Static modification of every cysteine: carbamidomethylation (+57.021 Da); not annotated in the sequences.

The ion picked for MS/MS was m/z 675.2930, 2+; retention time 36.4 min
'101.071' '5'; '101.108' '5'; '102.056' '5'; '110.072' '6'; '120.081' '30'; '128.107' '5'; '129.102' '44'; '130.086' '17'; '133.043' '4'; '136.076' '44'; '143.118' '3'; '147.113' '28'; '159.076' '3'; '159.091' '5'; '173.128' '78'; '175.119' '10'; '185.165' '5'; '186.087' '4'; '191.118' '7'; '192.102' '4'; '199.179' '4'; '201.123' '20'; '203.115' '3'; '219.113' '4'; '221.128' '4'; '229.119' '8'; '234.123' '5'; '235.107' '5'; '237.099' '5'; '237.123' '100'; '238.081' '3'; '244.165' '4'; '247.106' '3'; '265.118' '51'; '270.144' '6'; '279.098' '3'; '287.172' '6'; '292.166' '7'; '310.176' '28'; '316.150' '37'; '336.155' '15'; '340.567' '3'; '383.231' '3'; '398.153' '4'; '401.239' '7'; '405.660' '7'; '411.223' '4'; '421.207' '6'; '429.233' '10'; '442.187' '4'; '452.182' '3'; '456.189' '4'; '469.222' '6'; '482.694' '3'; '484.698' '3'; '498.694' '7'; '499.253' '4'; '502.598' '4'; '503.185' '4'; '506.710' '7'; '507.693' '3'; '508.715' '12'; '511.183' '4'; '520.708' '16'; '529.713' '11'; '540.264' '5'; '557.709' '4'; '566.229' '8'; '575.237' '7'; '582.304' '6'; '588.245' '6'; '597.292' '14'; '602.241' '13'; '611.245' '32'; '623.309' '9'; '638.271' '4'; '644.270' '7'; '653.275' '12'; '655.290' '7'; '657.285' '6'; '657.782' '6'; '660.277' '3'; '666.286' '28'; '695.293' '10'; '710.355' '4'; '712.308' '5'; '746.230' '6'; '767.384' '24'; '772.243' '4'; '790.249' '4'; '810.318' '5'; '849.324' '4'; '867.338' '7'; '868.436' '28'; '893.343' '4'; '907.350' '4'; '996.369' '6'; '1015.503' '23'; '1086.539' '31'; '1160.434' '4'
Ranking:
- SIDLLDDTEYK with a calcium ion in place of two protons (+37.947 Da); the site is not settled [90%]
Peaks accounted for: 147.113 y1 +K, 310.176 y2 +Y, 540.264 y4 +TE, 655.290 y5 +D, 575.237 y9++, 201.123 b2 +SI, 316.150 b3 +D, 429.233 b4 +L, 695.293 b6 +LD(ca), 810.318 b7 +D, 129.102 y1-H2O, 130.086 y1-NH3, 292.166 y2-H2O, 421.207 y3-H2O, 638.271 y5-NH3, 790.249 y6-H2O, 508.715 y8-H2O++, 566.229 y9-H2O++, 411.223 b4-H2O, 173.128 a2, 401.239 a4, 666.286 parent-H2O++, 101.108 immonium K, 102.056 immonium E, 136.076 immonium Y

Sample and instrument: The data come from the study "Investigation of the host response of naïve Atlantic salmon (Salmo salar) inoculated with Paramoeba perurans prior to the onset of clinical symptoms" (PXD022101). The sample analysed here came from Salmo salar. Conditions of this sample: material: blood serum. Peptides were generated by digestion with trypsin. MS/MS on Q Exactive, fragmentation by HCD.